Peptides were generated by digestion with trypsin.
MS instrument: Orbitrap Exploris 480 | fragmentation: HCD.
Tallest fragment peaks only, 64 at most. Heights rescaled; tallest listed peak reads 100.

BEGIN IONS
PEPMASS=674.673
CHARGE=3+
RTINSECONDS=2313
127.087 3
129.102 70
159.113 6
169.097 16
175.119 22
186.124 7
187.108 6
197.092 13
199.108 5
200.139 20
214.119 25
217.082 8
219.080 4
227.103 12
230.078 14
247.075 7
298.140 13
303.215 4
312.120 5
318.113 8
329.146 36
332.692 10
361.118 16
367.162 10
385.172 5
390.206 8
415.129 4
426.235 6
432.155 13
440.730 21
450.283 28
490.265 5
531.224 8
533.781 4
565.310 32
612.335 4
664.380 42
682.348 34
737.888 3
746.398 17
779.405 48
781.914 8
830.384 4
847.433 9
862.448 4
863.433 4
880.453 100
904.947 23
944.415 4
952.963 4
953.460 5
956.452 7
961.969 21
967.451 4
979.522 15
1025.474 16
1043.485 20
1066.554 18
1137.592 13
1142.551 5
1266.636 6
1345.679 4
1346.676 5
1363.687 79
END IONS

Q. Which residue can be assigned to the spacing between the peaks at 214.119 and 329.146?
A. The residue mass of aspartate (D) is 115.027, which matches the gap of 115.027.

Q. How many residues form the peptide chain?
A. Peptide length = 18 residues.

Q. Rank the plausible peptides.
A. VNDMAKPEASVTDVDFKR
Reliability: fairly confident

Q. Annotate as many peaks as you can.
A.
m/z 159.113: int. SV-CO
m/z 169.097: int. SV-H2O
m/z 175.119: y1
m/z 186.124: a2
m/z 187.108: int. SV
m/z 197.092: b2-NH3
m/z 199.108: int. PE-CO
m/z 200.139: int. AK
m/z 214.119: b2
m/z 217.082: int. TD
m/z 219.080: int. DM-CO
m/z 227.103: int. PE
m/z 230.078: int. ND
m/z 247.075: int. DM
m/z 298.140: int. PEA
m/z 303.215: y2
m/z 312.120: b3-NH3
m/z 318.113: int. DMA
m/z 329.146: b3
m/z 332.692: y5 2+
m/z 361.118: int. NDM
m/z 385.172: int. PEAS
m/z 390.206: y6 2+
m/z 426.235: int. AKPE
m/z 432.155: int. NDMA
m/z 440.730: y7 2+
m/z 450.283: y3
m/z 490.265: y8 2+
m/z 531.224: b5
m/z 533.781: y9 2+
m/z 565.310: y4
m/z 664.380: y5
m/z 682.348: y12 2+
m/z 737.888: y13-NH3 2+
m/z 746.398: y13 2+
m/z 779.405: y6
m/z 781.914: y14 2+
m/z 847.433: y15 2+
m/z 862.448: y7-H2O
m/z 863.433: y7-NH3
m/z 880.453: y7
m/z 904.947: y16 2+
m/z 952.963: y17-H2O 2+
m/z 953.460: y17-NH3 2+
m/z 956.452: b9
m/z 961.969: y17 2+
m/z 979.522: y8
m/z 1025.474: b10-H2O
m/z 1043.485: b10
m/z 1066.554: y9
m/z 1137.592: y10
m/z 1142.551: b11
m/z 1266.636: y11
m/z 1345.679: y12-H2O
m/z 1346.676: y12-H2O isotope
m/z 1363.687: y12